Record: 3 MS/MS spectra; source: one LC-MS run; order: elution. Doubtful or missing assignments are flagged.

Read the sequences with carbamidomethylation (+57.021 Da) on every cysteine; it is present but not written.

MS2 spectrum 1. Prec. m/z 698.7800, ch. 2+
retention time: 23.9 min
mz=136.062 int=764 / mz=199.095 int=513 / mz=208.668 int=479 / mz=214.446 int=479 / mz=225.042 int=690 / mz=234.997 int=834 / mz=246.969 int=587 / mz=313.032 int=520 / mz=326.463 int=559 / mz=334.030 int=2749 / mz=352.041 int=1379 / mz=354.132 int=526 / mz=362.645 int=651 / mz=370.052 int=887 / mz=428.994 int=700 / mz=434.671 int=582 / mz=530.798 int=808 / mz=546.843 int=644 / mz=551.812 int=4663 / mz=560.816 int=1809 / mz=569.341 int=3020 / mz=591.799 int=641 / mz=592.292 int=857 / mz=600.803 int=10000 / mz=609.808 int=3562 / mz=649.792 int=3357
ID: QECEEETASADK (0.60)
Identified fragments:
592.292,y6

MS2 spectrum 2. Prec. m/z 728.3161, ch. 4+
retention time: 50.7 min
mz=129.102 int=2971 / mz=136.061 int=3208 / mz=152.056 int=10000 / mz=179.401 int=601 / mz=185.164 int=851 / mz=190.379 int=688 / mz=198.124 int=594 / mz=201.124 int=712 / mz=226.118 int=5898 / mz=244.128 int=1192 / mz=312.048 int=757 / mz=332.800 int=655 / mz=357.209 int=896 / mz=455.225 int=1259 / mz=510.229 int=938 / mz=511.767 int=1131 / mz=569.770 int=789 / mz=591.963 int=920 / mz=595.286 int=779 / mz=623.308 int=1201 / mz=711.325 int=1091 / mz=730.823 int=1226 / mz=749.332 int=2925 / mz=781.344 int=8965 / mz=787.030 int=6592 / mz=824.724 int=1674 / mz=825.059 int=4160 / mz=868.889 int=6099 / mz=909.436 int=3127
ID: unknown

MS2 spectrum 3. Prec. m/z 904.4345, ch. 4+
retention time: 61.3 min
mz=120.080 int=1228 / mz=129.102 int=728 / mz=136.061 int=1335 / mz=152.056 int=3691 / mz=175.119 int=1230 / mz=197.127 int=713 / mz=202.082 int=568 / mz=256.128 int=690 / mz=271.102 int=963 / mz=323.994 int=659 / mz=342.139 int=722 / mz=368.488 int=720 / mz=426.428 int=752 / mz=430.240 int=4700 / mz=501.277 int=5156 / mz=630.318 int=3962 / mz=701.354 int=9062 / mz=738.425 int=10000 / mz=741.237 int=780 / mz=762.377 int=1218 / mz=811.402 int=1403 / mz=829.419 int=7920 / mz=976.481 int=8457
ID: no reliable match

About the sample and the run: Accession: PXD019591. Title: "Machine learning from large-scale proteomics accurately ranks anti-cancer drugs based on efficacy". The analysed material came from Homo sapiens. Conditions of this sample: material: cancer cell line. Protease used: trypsin. Acquired on Q Exactive Plus.